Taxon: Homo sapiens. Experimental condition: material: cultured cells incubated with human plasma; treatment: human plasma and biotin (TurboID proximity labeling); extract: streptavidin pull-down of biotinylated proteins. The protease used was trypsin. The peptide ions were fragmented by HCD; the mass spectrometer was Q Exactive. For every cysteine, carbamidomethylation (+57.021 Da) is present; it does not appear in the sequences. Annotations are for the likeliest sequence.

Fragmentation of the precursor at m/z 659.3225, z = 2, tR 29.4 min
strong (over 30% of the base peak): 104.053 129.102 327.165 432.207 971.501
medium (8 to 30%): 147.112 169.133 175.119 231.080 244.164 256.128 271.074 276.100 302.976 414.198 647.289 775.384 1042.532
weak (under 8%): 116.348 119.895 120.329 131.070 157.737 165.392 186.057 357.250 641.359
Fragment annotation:
175.119 y1
647.289 y5
775.384 y6
971.501 y8
1042.532 y9
276.100 b3
104.053 M immonium
Top candidate: SGMAPVKYHGDR (fairly confident)
Monoisotopic mass: 1316.6296 Da
Precursor mass error: +0.7 ppm
Explained intensity: 38%
Cleavages seen: 5 of 11
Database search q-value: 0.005
Protein: DnaJ homolog subfamily C member 10 (DNAJC10, Q8IXB1)
Protein's organism: Homo sapiens
Precursor neutral mass: 1316.630 Da
Order taken from the database: S1-M3, P5-V6, Y8-D11